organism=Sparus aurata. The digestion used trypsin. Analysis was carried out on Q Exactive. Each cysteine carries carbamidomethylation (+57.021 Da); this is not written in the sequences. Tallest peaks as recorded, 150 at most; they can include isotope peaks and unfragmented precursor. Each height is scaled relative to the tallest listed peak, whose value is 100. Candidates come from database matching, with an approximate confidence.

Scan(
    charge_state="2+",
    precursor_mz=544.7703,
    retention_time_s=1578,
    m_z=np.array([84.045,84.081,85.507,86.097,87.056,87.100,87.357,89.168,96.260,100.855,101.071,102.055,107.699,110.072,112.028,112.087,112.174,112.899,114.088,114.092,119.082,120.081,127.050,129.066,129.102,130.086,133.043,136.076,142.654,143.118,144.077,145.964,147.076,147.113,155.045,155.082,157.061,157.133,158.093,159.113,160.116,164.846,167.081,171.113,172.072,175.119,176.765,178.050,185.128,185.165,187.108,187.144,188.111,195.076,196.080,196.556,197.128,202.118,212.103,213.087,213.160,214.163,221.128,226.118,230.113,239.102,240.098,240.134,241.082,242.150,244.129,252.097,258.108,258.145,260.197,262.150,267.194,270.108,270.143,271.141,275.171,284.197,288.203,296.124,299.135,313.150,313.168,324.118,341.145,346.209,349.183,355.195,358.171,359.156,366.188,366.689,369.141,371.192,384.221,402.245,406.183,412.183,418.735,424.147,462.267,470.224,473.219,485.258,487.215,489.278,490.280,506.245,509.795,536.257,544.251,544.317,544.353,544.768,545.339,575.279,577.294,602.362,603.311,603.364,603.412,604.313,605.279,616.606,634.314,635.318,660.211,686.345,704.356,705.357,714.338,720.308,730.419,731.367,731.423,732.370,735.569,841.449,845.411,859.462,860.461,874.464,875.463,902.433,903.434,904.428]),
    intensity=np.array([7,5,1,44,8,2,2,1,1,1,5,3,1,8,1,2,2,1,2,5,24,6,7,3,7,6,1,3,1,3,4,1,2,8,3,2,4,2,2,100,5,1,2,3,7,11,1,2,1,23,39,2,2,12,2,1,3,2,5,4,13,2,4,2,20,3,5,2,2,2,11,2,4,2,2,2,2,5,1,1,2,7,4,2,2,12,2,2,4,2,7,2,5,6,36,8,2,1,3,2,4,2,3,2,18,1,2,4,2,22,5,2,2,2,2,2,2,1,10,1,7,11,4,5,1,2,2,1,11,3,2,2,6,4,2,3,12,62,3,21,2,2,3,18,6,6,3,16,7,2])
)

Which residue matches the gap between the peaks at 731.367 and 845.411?
Observed difference: 114.044. Matching residue: asparagine (N). Residue mass: 114.043.

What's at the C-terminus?
It is arginine (R).

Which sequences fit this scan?
SVGNPGDLSSR (confidence 99%)

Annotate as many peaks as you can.
  86.097 immonium L/I
  87.056 immonium N
  87.100 immonium L/I 13C
  112.087 immonium R-NH3
  144.077 GN-CO internal
  155.082 PG internal
  158.093 y1-NH3
  159.113 a2
  160.116 a2 13C
  172.072 GN internal
  175.119 y1
  187.108 b2
  188.111 b2 13C
  212.103 NP internal
  226.118 b3-H2O
  244.129 b3
  262.150 y2
  270.108 PGD internal
  271.141 VGN internal
  341.145 b4-NH3
  349.183 y3
  358.171 b4
  366.188 y7++
  366.689 y7++ 13C
  462.267 y4
  470.224 PGDLS internal
  536.257 parent-NH3++
  544.768 parent++
  577.294 y5
  634.314 y6
  635.318 y6 13C
  714.338 y7-NH3
  731.367 y7
  732.370 y7 13C
  845.411 y8
  902.433 y9
  903.434 y9 13C

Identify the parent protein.
Acetyl-CoA acyltransferase 1 (ACAA1, A0A671VMM4), residues 155 to 165.

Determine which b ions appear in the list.
b2, b3 and b4.